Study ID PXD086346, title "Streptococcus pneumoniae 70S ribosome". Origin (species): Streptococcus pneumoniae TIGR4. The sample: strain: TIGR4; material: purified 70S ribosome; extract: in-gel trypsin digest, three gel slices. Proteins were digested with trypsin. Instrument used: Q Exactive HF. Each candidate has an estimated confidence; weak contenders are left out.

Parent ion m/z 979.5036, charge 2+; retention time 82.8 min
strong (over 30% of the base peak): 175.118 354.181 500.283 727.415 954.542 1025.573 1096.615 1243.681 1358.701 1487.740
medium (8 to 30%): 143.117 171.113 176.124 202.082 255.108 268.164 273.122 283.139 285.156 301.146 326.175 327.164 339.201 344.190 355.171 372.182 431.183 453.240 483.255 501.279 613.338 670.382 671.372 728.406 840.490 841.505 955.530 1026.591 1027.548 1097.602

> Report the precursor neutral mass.
Neutral mass: 1956.993 Da; formula: (m/z − 1.00728) × 2.

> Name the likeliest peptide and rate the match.
#1 VANSVEDFAANLGGLPLDR (very strong, 99%)

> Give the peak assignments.
143.12 (a2) | 171.11 (b2) | 175.12 (y1) | 176.12 (y1 isotope) | 202.08 (int NS) | 268.16 (int GLP) | 273.12 (y2-17) | 285.16 (b3) | 344.19 (a4) | 354.18 (b4-18) | 372.18 (b4) | 453.24 (b5-18) | 483.26 (y4-17) | 500.28 (y4) | 613.34 (y12-18^2+) | 670.38 (y6) | 727.42 (y7) | 840.49 (y8) | 954.54 (y9) | 1025.57 (y10) | 1096.62 (y11) | 1243.68 (y12) | 1358.70 (y13) | 1487.74 (y14)

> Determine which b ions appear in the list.
b2, b3 and b4.

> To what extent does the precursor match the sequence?
Calc. m/z 979.5025, error +1.1 ppm.

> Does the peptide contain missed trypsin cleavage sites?
No.